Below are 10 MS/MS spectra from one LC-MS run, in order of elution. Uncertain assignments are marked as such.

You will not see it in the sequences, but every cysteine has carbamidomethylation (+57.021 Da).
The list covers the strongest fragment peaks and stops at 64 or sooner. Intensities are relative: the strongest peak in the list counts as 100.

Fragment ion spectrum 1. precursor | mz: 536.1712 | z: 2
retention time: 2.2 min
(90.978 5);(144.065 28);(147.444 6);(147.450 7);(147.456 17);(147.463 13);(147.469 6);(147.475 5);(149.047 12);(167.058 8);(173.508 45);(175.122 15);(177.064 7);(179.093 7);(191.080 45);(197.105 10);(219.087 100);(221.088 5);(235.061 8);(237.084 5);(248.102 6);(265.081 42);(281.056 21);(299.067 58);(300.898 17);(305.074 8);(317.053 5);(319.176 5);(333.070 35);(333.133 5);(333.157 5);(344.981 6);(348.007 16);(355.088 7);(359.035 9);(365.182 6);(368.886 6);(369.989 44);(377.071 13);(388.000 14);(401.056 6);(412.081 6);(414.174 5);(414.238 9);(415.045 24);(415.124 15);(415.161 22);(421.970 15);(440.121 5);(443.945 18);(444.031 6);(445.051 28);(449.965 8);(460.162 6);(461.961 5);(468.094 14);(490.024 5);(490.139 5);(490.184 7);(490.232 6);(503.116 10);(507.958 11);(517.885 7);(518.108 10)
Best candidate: none found

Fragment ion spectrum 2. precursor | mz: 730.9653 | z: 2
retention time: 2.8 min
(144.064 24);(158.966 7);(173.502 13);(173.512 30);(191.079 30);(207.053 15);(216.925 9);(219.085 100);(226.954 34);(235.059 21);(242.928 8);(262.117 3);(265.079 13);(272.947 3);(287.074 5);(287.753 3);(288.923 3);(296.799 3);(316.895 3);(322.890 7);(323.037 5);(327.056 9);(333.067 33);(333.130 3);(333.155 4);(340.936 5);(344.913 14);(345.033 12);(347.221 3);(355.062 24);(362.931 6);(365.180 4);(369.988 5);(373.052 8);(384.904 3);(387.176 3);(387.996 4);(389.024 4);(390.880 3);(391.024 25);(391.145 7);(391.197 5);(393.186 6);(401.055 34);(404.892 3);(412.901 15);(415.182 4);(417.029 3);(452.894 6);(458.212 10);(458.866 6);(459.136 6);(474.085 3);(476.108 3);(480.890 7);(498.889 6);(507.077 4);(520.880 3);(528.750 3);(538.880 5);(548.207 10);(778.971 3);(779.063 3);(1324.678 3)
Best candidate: none found

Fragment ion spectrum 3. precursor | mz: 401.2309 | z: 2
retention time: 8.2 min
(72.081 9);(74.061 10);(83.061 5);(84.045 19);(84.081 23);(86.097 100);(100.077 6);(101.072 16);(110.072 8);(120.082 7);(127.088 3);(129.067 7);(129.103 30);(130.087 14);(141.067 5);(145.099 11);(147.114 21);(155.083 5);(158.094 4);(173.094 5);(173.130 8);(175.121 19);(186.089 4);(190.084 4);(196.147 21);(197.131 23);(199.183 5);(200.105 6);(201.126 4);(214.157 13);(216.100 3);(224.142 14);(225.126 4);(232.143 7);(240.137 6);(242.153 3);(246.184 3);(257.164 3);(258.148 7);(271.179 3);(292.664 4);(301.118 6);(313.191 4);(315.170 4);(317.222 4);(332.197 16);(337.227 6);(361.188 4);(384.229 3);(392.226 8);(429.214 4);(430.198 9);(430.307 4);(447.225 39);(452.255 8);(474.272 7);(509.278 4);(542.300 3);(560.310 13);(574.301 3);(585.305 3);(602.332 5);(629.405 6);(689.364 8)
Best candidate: no reliable match

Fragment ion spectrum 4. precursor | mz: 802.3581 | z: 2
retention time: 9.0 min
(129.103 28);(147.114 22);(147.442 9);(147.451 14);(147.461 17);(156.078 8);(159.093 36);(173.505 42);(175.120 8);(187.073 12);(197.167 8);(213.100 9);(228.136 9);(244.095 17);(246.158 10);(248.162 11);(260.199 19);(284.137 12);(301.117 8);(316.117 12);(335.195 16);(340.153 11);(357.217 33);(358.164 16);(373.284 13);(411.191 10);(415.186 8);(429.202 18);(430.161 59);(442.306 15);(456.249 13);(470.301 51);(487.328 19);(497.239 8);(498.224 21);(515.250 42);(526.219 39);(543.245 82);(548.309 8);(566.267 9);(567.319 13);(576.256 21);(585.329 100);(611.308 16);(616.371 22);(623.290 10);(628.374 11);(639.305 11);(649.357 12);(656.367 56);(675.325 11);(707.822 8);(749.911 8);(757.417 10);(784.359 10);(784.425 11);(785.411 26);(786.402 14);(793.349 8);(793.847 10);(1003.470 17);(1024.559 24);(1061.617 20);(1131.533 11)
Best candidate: GDWNGAGCHTNVSTK, 99%
Molecular formula: C65H98N22O24S; Taxon: Saccharomyces cerevisiae; Residues whose order the peaks leave open: G1-W3, G5-A6, G7-H9, N11-V12
Ions assigned: y1-H2O = 129.10, y1 = 147.11, immonium W = 159.09, y2 = 248.16, y3 = 335.20, y5 = 548.31, y11++ = 566.27, y12++ = 623.29, y6 = 649.36, y13-NH3++ = 707.82, prec-H2O++ = 793.35, prec-NH3++ = 793.85, y9 = 1003.47, y11 = 1131.53

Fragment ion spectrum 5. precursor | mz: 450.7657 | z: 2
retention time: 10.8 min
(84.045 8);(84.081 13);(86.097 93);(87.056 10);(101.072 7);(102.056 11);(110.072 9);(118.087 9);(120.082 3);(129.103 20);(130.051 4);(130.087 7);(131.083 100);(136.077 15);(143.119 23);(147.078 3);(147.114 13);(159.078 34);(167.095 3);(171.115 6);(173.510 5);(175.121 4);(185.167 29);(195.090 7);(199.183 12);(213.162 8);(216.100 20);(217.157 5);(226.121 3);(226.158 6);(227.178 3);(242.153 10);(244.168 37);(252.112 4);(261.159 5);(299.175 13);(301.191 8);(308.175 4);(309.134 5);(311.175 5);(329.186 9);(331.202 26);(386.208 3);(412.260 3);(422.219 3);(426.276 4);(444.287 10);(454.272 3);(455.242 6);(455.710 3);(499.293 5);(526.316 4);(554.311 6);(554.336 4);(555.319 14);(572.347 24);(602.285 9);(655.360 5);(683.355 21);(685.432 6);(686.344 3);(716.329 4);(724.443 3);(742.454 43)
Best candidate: IGSALNTPK, 60%
Ions assigned: immonium K-NH3 = 84.08, immonium L/I = 86.10, immonium N = 87.06, y1-H2O = 129.10, y1-NH3 = 130.09, a2 = 143.12, y1 = 147.11, b2 = 171.12, internal GSA = 216.10, y2-H2O = 226.16, y2 = 244.17, internal ALN = 299.18, a4 = 301.19, b4-H2O = 311.18, b4 = 329.19, internal SALN = 386.21, y5-H2O = 554.34, y5-NH3 = 555.32, y5 = 572.35

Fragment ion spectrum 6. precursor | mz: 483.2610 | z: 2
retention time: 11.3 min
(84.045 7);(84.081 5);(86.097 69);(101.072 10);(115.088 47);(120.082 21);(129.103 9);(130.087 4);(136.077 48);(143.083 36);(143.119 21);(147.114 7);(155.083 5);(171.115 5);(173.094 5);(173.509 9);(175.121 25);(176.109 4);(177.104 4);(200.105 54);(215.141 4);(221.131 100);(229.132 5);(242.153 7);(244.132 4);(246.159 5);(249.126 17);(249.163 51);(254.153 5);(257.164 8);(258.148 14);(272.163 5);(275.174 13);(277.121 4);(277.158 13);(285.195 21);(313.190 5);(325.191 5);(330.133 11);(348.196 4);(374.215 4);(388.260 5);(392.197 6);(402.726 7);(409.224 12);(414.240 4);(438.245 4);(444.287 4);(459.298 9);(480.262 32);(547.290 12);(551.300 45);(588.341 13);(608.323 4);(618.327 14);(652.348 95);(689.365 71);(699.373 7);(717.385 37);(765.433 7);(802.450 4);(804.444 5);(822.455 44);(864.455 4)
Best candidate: YIAAGSLDR, 99%
Molecular formula: C42H68N12O14; Taxon: Saccharomyces cerevisiae; Residues whose order the peaks leave open: G5-D8
Ions assigned: immonium L/I = 86.10, immonium Y = 136.08, y1 = 175.12, internal AAG = 200.11, a2 = 249.16, internal GSL = 258.15, b2 = 277.16, internal IAAG = 313.19, b3 = 348.20, y5 = 547.29, y6 = 618.33, y7 = 689.37, y8 = 802.45

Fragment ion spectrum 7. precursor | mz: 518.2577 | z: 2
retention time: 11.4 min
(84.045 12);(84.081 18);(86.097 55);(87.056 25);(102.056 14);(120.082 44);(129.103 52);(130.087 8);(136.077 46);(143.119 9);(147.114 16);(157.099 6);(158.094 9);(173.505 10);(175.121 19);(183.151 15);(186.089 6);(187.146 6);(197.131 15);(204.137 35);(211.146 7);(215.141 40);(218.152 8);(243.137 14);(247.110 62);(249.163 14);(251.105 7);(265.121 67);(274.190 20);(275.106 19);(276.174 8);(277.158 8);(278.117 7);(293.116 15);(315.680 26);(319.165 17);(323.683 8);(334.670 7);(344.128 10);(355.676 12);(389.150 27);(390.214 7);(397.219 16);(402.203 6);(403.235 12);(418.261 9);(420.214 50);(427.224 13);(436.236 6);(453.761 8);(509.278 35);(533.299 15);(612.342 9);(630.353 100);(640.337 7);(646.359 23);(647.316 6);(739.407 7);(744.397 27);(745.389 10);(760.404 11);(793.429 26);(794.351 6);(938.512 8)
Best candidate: unassigned

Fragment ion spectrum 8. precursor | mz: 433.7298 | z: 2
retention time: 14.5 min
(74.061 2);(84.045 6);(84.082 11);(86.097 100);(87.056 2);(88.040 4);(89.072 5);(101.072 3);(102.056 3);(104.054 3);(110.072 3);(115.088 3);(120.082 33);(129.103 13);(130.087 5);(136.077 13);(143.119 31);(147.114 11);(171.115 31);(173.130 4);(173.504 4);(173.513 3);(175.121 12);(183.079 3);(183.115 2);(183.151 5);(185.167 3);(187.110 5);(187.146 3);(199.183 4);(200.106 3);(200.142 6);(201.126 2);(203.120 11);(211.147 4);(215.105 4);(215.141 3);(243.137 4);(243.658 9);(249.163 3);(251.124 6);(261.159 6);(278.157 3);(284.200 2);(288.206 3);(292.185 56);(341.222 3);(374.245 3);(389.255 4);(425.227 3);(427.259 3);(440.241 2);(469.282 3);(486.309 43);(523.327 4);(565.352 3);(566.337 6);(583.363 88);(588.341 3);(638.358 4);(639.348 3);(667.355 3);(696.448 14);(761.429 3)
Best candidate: AQIEFMK, 85%
Molecular formula: C39H63N9O11S; Taxon: Saccharomyces cerevisiae; Residues whose order the peaks leave open: A1-Q2, I3-E4
Ions assigned: immonium E-H2O = 84.05, immonium K-NH3 = 84.08, immonium L/I = 86.10, immonium Q = 101.07, immonium E = 102.06, immonium M = 104.05, immonium F = 120.08, y1-H2O = 129.10, y1-NH3 = 130.09, y1 = 147.11, b2-NH3 = 183.08, b2 = 200.11, y2 = 278.16, y3 = 425.23, y5 = 667.36

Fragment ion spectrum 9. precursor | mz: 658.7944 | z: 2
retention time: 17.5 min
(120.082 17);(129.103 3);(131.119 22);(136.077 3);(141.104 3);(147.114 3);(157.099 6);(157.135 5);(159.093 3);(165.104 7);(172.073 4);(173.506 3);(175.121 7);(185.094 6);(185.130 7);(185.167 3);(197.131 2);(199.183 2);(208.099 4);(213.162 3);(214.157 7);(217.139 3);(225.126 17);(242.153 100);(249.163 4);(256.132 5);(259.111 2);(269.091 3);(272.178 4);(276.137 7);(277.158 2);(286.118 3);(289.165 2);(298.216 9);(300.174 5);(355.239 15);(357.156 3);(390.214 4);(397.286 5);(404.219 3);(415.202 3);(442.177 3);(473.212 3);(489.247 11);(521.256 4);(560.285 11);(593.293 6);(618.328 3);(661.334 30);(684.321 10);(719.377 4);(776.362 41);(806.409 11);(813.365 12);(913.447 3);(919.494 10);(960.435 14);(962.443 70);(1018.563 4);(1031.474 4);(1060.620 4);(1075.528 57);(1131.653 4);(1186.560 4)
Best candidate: GNNAFEYMTGGR, 90%
Molecular formula: C55H81N17O19S; Taxon: Saccharomyces cerevisiae; Residues whose order the peaks leave open: G1-N2
Ions assigned: immonium F = 120.08, immonium Y = 136.08, b2 = 172.07, y1 = 175.12, b3-NH3 = 269.09, b3 = 286.12, y3 = 289.17, b4 = 357.16, y4 = 390.21, y5 = 521.26, y6 = 684.32, y7 = 813.37, y8 = 960.44, y9 = 1031.47
Likely also present: LQLWDTAGQER/2 at m/z 658.84, with b2 = 242.15, b3 = 355.24, y4 = 489.25, y5 = 560.29, y6 = 661.33, y7 = 776.36, y8 = 962.44, y9 = 1075.53

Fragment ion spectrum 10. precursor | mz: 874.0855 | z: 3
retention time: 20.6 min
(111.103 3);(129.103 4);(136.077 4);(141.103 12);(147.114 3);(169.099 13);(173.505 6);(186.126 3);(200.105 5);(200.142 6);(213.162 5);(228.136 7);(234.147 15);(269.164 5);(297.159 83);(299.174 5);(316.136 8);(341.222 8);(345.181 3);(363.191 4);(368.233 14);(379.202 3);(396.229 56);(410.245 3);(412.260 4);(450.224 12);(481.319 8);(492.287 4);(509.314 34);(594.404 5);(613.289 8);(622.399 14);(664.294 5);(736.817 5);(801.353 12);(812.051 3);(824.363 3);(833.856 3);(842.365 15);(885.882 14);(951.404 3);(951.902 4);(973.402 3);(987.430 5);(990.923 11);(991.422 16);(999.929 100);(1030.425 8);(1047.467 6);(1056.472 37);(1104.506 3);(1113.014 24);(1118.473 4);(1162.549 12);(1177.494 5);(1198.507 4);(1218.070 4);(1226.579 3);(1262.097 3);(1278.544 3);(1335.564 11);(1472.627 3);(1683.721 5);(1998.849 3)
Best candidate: no peptide assigned

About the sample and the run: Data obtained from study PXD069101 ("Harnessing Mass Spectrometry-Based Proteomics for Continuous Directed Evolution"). The sample analysed here came from Saccharomyces cerevisiae. Recorded for this sample: method: nano C18 LC, Orbitrap Fusion DDA, label-free. The protease here was trypsin. Ion dissociation was performed by HCD.